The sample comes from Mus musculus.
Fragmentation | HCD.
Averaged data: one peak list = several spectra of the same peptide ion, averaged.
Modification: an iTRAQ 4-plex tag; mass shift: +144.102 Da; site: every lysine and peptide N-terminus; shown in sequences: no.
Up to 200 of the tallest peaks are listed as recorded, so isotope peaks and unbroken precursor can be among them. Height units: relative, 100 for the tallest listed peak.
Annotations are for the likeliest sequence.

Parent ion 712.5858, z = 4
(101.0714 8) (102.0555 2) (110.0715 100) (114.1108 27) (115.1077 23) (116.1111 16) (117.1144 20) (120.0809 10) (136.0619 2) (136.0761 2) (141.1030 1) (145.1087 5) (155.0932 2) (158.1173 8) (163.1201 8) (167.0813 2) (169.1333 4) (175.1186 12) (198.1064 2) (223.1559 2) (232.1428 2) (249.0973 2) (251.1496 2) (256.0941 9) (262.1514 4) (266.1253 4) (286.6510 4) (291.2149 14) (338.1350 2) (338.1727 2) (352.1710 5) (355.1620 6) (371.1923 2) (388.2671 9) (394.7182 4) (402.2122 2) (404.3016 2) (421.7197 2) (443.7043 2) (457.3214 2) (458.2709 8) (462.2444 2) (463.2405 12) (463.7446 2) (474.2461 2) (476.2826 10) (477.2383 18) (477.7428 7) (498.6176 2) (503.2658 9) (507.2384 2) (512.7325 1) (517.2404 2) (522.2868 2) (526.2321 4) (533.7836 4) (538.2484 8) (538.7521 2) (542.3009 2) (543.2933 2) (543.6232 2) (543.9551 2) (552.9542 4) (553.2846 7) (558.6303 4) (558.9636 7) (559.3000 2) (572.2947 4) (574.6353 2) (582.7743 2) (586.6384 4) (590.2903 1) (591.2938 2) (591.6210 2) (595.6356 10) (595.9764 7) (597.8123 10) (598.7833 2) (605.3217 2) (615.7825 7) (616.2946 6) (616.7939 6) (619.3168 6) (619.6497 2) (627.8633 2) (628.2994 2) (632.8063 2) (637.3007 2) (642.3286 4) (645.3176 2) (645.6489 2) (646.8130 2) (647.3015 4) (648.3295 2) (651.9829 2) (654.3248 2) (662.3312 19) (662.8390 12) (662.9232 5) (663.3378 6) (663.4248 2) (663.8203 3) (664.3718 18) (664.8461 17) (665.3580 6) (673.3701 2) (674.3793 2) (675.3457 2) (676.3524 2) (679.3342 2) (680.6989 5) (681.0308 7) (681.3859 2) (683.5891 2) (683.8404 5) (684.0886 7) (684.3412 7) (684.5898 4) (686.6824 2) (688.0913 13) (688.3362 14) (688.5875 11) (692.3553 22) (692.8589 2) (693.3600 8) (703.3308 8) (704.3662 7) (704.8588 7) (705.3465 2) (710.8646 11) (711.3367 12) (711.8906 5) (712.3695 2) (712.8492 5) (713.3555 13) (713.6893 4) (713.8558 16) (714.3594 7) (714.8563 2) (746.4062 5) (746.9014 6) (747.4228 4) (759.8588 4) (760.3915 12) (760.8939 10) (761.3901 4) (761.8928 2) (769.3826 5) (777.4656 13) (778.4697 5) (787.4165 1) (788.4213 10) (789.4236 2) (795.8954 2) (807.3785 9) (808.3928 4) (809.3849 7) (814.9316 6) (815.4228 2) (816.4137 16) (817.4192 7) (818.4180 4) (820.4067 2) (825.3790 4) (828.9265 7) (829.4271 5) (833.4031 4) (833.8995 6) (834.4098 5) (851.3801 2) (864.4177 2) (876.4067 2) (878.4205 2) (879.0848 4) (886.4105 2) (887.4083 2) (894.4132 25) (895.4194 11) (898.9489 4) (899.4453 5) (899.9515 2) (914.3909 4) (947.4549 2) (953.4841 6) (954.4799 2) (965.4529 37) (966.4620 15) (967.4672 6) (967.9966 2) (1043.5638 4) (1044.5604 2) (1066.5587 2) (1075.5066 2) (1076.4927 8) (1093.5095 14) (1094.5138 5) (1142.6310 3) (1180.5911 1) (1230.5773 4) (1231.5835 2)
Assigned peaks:
ion	m/z
y(1) +R	175.1186
y(2) +S	262.1514
y(4) +TL	476.2826
y(5) +E	605.3217
y(6) +S	692.3553
y(7) +D	807.3785
y(8) +S	894.4132
y(9) +A	965.4529
y(10) +Q	1093.5095
y(11) +H	1230.5773
y(11)++	615.7825
y(16)++	898.9489
y(17)+++ +H	645.3176
b(3) +RSD	503.2658
b(6) +S(ph)MI	914.3909
b(7)++ +H	526.2321
b(8)++ +L	582.7743
b(9)++ +Q	646.8130
b(11)++ +EP	759.8588
b(12)++ +V	809.3849
b(14)+++ +HQ	628.2994
b(15)+++ +A	651.9829
y(4)-H2O	458.2709
y(6)-NH3	675.3457
y(6)-NH3++	338.1727
y(8)-H2O	876.4067
y(9)-H2O	947.4549
y(10)-H2O	1075.5066
y(10)-NH3	1076.4927
y(10)-H2O++	538.2484
y(13)-H2O++	704.8588
y(13)-NH3++	705.3465
y(14)-H2O++	769.3826
y(15)-H2O++	833.4031
y(15)-NH3++	833.8995
b(4)-H3PO4	572.2947
b(4)-H3PO4++	286.6510
b(5)-H3PO4	703.3308
b(5)-H3PO4++	352.1710
b(6)-H3PO4	816.4137
b(7)-H3PO4	953.4841
b(7)-H3PO4++	477.2383
b(8)-H3PO4	1066.5587
b(8)-H3PO4++	533.7836
b(9)-H3PO4++	597.8123
b(10)-H3PO4++	662.3312
b(11)-H3PO4++	710.8646
b(12)-H3PO4++	760.3915
b(13)-H3PO4++	828.9265
precursor-H3PO4++++	688.0913
internal IH-CO	223.1559
internal IH	251.1496
internal HQ	266.1253
internal QEP	355.1620
internal LQE	371.1923
internal PVHQ	462.2444
imm. Q	101.0714
imm. E	102.0555
imm. H	110.0715
whole tag	145.1087
reporter	114.1108
reporter	115.1077
reporter	116.1111
reporter	117.1144
b(7)-H3PO4++ isotope	477.7428
y(10)-H2O++ isotope	538.7521
y(11)++ isotope	616.2946
y(11)++ 2nd isotope	616.7939
y(17)+++ isotope	645.6489
b(10)-H3PO4++ isotope	662.8390
b(10)-H3PO4++ 2nd isotope	663.3378
y(6)-NH3 isotope	676.3524
precursor-H3PO4++++ isotope	688.3362
precursor-H3PO4++++ 2nd isotope	688.5875
y(6) isotope	693.3600
b(12)-H3PO4++ isotope	760.8939
b(12)-H3PO4++ 2nd isotope	761.3901
b(12)-H3PO4++ 3rd isotope	761.8928
y(7) isotope	808.3928
b(6)-H3PO4 isotope	817.4192
b(6)-H3PO4 2nd isotope	818.4180
b(13)-H3PO4++ isotope	829.4271
y(15)-NH3++ isotope	834.4098
y(8) isotope	895.4194
y(16)++ isotope	899.4453
y(16)++ 2nd isotope	899.9515
b(7)-H3PO4 isotope	954.4799
y(9) isotope	966.4620
y(9) 2nd isotope	967.4672
y(10) isotope	1094.5138
y(11) isotope	1231.5835
Peptide matches: {"RSDS(ph)MIHLQEPVHQASDSETLSR": "90%", "RS(ph)DSMIHLQEPVHQASDSETLSR": "10%"}
Bonds covered: 16 of 22 | Taxon: Mus musculus | Order not shown by the fragments: R1-D3, S4-I6, E10-P11, T20-L21